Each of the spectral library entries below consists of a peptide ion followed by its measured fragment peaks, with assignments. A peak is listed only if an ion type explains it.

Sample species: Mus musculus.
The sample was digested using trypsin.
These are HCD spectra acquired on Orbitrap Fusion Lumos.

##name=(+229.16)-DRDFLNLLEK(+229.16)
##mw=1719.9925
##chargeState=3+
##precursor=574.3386
| MZ | INTENSITY | annotation |
| ---: | ---: | ---: |
| 120.081 | 165 | immonium F |
| 230.170 | 412 | intact tag |
| 308.667 | 440 | b3(2+) |
| 345.198 | 87 | b1 |
| 376.276 | 539 | y1 |
| 382.201 | 73 | b4(2+) |
| 487.252 | 65 | b6-NH3(2+) |
| 487.309 | 139 | y2-H2O |
| 495.765 | 538 | b6(2+) |
| 505.319 | 1000 | y2 |
| 552.309 | 189 | b7(2+) |
| 599.300 | 453 | b3-NH3 |
| 608.850 | 66 | b8(2+) |
| 616.326 | 88 | b3 |
| 618.403 | 690 | y3 |
| 731.487 | 203 | y4 |
| 746.368 | 447 | b4-NH3 |
| 845.530 | 151 | y5 |
| 859.452 | 167 | b5-NH3 |
| 876.479 | 61 | b5 |
| 973.496 | 193 | b6-NH3 |
| 990.522 | 244 | b6 |
| 1075.611 | 114 | a7 |
| 1103.607 | 70 | b7 |
Certainty: firm, 99%

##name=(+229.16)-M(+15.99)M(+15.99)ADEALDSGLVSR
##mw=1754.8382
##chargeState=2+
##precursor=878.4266
| MZ | INTENSITY | annotation |
| ---: | ---: | ---: |
| 175.119 | 126 | y1 |
| 230.170 | 224 | intact tag |
| 245.125 | 84 | y2-NH3 |
| 258.145 | 39 | internal SGL |
| 344.193 | 37 | y3-NH3 |
| 377.206 | 56 | b1 |
| 531.326 | 56 | y5 |
| 600.347 | 41 | y6-H2O |
| 618.358 | 1000 | y6 |
| 646.308 | 68 | b4-CH4SO |
| 733.385 | 81 | y7 |
| 775.350 | 58 | b5-CH4SO |
| 846.428 | 710 | precursor-CH4SO(2+) |
| 910.385 | 45 | b6 |
| 917.505 | 196 | y9 |
| 1028.537 | 53 | y10-H2O |
| 1046.548 | 452 | y10 |
| 1074.498 | 121 | b8-CH4SO |
| 1161.574 | 140 | y11 |
| 1218.552 | 71 | b10-CH4SO |
| 1232.613 | 238 | y12 |
| 1315.649 | 250 | y13-CH4SO |
Certainty: firm, 99%

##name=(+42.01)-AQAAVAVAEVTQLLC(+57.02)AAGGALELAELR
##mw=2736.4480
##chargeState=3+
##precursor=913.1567
| MZ | INTENSITY | annotation |
| ---: | ---: | ---: |
| 171.113 | 48 | internal AV |
| 175.119 | 148 | y1 |
| 199.180 | 36 | internal LL-CO |
| 200.103 | 37 | internal QA |
| 201.087 | 83 | internal AE |
| 214.119 | 42 | a2 |
| 227.176 | 36 | internal LL |
| 230.113 | 102 | internal TQ |
| 242.113 | 668 | b2 |
| 242.150 | 93 | internal QL |
| 288.203 | 220 | y2 |
| 296.124 | 36 | b3-NH3 |
| 300.155 | 114 | internal VAE |
| 313.151 | 1000 | b3 |
| 313.187 | 40 | internal AAVA |
| 343.198 | 38 | internal TQL |
| 371.192 | 73 | internal AVAE |
| 384.188 | 883 | b4 |
| 417.246 | 90 | y3 |
| 442.266 | 53 | internal VTQL |
| 483.256 | 506 | b5 |
| 488.282 | 83 | y4 |
| 554.293 | 323 | b6 |
| 601.366 | 166 | y5 |
| 653.362 | 115 | b7 |
| 724.399 | 65 | b8 |
| 730.408 | 104 | y6 |
| 843.492 | 141 | y7 |
| 971.551 | 203 | y9 |
| 1028.572 | 650 | y10 |
| 1099.609 | 376 | y11 |
| 1170.646 | 324 | y12 |
| 1313.655 | 53 | y13-NH3 |
| 1330.675 | 519 | y13 |
| 1443.759 | 256 | y14 |
| 1444.762 | 289 | y14 isotope |
| 1556.845 | 91 | y15 |
| 1557.844 | 136 | y15 isotope |
| 1785.954 | 41 | y17 |
| 1786.947 | 75 | y17 isotope |
Certainty: firm, 99%

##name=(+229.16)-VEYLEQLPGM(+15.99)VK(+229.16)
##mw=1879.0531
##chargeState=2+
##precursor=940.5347
| MZ | INTENSITY | annotation |
| ---: | ---: | ---: |
| 136.076 | 151 | immonium Y |
| 230.170 | 1000 | intact tag |
| 301.244 | 221 | a1 |
| 329.239 | 302 | b1 |
| 376.276 | 657 | y1 |
| 430.286 | 93 | a2 |
| 458.282 | 315 | b2 |
| 475.344 | 108 | y2 |
| 558.382 | 80 | y3-CH4SO |
| 593.350 | 59 | a3 |
| 621.345 | 244 | b3 |
| 706.433 | 47 | a4 |
| 712.456 | 746 | y5-CH4SO |
| 734.429 | 144 | b4 |
| 776.456 | 71 | y5 |
| 825.541 | 66 | y6-CH4SO |
| 863.473 | 225 | b5 |
| 864.476 | 247 | b5 isotope |
| 963.536 | 67 | a6 |
| 991.531 | 407 | b6 |
| 992.534 | 457 | b6 isotope |
| 1082.636 | 53 | y8-CH4SO |
| 1104.616 | 205 | b7 |
Certainty: firm, 99%

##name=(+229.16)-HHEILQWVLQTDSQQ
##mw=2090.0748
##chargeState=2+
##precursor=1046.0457
| MZ | INTENSITY | annotation |
| ---: | ---: | ---: |
| 147.076 | 93 | y1 |
| 159.091 | 127 | immonium W |
| 216.098 | 88 | internal SQ |
| 217.082 | 58 | internal TD |
| 230.170 | 170 | intact tag |
| 242.150 | 120 | internal LQ |
| 257.124 | 143 | y2-H2O |
| 258.108 | 151 | y2-NH3 |
| 258.160 | 52 | internal WV-CO |
| 267.109 | 39 | internal HE |
| 275.135 | 39 | y2 |
| 286.155 | 41 | internal WV |
| 339.234 | 37 | a1 |
| 345.140 | 71 | y3-NH3 |
| 367.229 | 225 | b1 |
| 380.192 | 37 | internal HEI |
| 432.172 | 42 | internal QTDS |
| 476.293 | 50 | a2 |
| 504.288 | 234 | b2 |
| 587.322 | 282 | b7(2+) |
| 605.336 | 86 | a3 |
| 633.330 | 669 | b3 |
| 636.856 | 208 | b8(2+) |
| 718.421 | 131 | a4 |
| 746.414 | 617 | b4 |
| 831.504 | 85 | a5 |
| 859.498 | 667 | b5 |
| 959.562 | 103 | a6 |
| 987.557 | 1000 | b6 |
| 1145.641 | 233 | a7 |
| 1173.636 | 380 | b7 |
| 1244.709 | 76 | a8 |
| 1272.704 | 327 | b8 |
| 1385.788 | 114 | b9 |
| 1513.847 | 47 | b10 |
Certainty: firm, 99%

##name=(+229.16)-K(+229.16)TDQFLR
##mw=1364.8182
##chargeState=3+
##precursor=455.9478
| MZ | INTENSITY | annotation |
| ---: | ---: | ---: |
| 120.081 | 235 | immonium F |
| 158.092 | 99 | y1-NH3 |
| 175.119 | 463 | y1 |
| 230.170 | 313 | intact tag |
| 271.177 | 80 | y2-NH3 |
| 288.203 | 42 | y2 |
| 294.218 | 40 | b1(2+) |
| 402.255 | 1000 | b3(2+) |
| 435.272 | 58 | y3 |
| 466.285 | 623 | b4(2+) |
| 539.819 | 224 | b5(2+) |
| 545.320 | 54 | y4-H2O |
| 546.304 | 50 | y4-NH3 |
| 563.330 | 536 | y4 |
| 678.357 | 52 | y5 |
| 779.404 | 139 | y6 |
| 803.502 | 41 | b3 |
| 931.560 | 44 | b4 |
Certainty: firm, 99%